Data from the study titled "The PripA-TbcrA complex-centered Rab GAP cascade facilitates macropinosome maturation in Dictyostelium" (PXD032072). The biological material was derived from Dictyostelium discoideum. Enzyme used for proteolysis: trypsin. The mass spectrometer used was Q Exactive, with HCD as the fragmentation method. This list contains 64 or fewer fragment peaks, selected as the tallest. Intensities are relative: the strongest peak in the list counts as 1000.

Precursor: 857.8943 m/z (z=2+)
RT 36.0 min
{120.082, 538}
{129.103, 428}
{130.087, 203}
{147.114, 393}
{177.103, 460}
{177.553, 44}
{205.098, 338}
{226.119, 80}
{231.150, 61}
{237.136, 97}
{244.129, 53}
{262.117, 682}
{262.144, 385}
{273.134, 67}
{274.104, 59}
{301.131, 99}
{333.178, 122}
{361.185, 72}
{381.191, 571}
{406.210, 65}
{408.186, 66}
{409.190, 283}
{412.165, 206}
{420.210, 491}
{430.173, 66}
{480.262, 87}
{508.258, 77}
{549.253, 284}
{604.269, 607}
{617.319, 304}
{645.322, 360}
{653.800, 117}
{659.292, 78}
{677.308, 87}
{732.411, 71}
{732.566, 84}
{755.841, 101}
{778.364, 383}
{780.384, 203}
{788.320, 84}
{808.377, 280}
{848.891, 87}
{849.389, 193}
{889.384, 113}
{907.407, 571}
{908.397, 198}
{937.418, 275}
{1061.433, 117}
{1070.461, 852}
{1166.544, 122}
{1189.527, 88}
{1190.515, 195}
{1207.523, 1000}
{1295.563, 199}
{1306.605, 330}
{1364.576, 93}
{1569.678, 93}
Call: GFGFVHYETQESADK, probability 0.99
PTMs: none
Elemental formula: C77H107N19O26
Theoretical neutral mass: 1713.7635 Da
Precursor mass error: +6.2 ppm
Explained intensity: 92%
Bond coverage: 13 of 14
Protein's organism: Dictyostelium discoideum
Observed mass: 1713.774 Da
Fragment assignments: 1207.523 -> y10, 1070.461 -> y9, 262.117 -> b3, 604.269 -> y10^2+, 381.191 -> a4, 907.407 -> y8, 120.082 -> immonium F, 420.210 -> y4, 177.103 -> a2, 129.103 -> y1-H2O, 147.114 -> y1, 262.144 -> y2, 778.364 -> y7, 645.322 -> b6, 205.098 -> b2, 1306.605 -> y11, 617.319 -> a6, 549.253 -> y5, 409.190 -> b4, 808.377 -> b7, 937.418 -> b8, 412.165 -> internal HYE-H2O, 780.384 -> a7, 130.087 -> y1-NH3, 1295.563 -> b11, 1190.515 -> y10-NH3, 849.389 -> p-NH3^2+, 333.178 -> y3, 1166.544 -> b10, 653.800 -> y11^2+, 889.384 -> y8-H2O, 755.841 -> y13^2+, 301.131 -> internal HY, 237.136 -> internal VH, 1364.576 -> b12-H2O, 1189.527 -> y10-H2O, 848.891 -> p-H2O^2+, 677.308 -> y6, 480.262 -> a5, 659.292 -> y6-H2O, 508.258 -> b5, 273.134 -> internal HY-CO, 430.173 -> internal HYE, 274.104 -> internal SAD, 244.129 -> y2-H2O